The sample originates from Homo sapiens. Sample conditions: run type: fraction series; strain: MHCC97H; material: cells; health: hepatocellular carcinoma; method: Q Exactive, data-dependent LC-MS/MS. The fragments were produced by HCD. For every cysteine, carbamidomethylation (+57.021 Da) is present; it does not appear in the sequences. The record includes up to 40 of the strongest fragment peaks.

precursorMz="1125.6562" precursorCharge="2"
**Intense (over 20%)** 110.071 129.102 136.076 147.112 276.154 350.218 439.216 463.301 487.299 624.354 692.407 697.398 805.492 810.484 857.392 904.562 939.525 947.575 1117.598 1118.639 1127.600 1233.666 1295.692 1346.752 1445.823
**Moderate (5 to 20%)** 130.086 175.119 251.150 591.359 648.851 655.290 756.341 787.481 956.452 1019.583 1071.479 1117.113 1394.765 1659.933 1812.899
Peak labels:
110.07  imm. H
175.12  y1
251.15  internal HL
350.22  b3
463.30  b4
487.30  y4
591.36  b5
624.35  y5
692.41  b6
787.48  b7-H2O
805.49  b7
904.56  b8
947.58  y8
1019.58  y18 2+
1118.64  y10
1233.67  y11
1346.75  y12
1445.82  y13
First choice: LVHLQTLVLN(deam)GNPLLHAQLR
Match confidence: high
Lower-ranked matches: none in contention
Modified residues: deamidation on N10
Elemental formula: C102H172N30O27
Theoretical neutral mass: 2249.3008 Da
Intensity explained: 54%
Protein's organism: Homo sapiens